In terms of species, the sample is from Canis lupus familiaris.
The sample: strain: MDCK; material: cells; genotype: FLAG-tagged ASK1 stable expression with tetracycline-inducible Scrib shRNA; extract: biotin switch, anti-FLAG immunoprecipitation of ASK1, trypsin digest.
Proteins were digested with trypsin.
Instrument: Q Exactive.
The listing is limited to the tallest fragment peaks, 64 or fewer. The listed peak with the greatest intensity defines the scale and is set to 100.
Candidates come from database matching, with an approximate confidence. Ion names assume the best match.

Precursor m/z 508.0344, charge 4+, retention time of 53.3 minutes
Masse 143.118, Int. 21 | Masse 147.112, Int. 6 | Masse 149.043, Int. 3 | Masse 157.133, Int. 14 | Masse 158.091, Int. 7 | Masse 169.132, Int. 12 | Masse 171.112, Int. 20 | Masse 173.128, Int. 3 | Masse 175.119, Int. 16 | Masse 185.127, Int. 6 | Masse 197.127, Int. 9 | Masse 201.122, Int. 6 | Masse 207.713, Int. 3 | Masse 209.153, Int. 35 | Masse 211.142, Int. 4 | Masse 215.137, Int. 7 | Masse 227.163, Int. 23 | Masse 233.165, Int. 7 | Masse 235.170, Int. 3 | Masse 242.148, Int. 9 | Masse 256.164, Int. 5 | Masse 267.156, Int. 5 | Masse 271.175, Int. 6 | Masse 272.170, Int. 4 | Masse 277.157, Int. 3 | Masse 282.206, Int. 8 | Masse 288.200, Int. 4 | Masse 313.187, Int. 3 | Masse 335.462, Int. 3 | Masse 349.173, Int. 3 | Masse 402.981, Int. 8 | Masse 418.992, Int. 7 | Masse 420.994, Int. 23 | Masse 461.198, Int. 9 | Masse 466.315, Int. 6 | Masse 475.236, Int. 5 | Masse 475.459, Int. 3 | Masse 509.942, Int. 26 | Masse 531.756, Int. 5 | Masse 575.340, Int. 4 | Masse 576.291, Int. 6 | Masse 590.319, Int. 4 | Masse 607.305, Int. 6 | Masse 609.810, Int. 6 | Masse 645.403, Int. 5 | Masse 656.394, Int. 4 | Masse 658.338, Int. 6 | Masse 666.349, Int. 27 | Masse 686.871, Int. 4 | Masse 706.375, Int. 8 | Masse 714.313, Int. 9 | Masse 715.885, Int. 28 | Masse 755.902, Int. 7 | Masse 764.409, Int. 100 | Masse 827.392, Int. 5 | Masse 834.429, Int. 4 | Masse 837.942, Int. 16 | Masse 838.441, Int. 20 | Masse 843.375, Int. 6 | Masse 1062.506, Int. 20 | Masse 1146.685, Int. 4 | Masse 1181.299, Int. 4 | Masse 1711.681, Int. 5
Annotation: {"175.119": "y1", "475.236": "y3", "576.291": "y4", "1062.506": "y9", "531.756": "y9++", "609.810": "y10++", "666.349": "y11++", "715.885": "y12++", "764.409": "y13++", "509.942": "y13+++", "837.942": "y14++", "171.112": "b2", "242.148": "b3", "158.091": "y1-NH3", "755.902": "y13-NH3++", "143.118": "a2", "157.133": "internal-AL-CO", "169.132": "internal-PV-CO", "185.127": "internal-AL", "197.127": "internal-PV", "256.164": "internal-AAL", "466.315": "internal-PVLR", "838.441": "y14++ isotope"}
Peptide candidates:
1. VAALFPVLRPGGFQTHYR [99%]
Elemental formula: C96H145N27O22
Error: +1.4 ppm
Source protein: Sequestosome-1 (SQSTM1, A0A8C0QJ48)
Protein positions: 53-70
Protein's organism: Canis lupus
Order not fixed by the main ion series: V1-A2, P10-Q14, H16-Y17